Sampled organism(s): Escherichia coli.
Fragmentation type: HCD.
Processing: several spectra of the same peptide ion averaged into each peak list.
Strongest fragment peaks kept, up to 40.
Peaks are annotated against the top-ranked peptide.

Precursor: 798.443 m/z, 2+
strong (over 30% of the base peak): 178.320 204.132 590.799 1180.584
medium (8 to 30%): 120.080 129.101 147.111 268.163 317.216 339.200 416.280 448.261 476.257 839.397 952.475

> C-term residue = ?
Lysine, written K.

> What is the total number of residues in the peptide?
15 residues in total.

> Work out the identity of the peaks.
y(1): 147.111
y(2): 204.132
y(3): 317.216
y(4): 416.280
b(3): 268.163
b(4): 339.200
b(5): 476.257
b(8): 839.397
b(9): 952.475
b(11): 1180.584
b(11)^2+: 590.799
y(1)-H2O: 129.101
a(5): 448.261

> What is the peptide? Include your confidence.
  PGLAHYAEIIDVLGK	99%

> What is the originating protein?
ATP-dependent dethiobiotin synthetase BioD 2 (bioD2, P0A6E9), residues 176 to 190.

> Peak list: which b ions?
b3, b4, b5, b8, b9 and b11.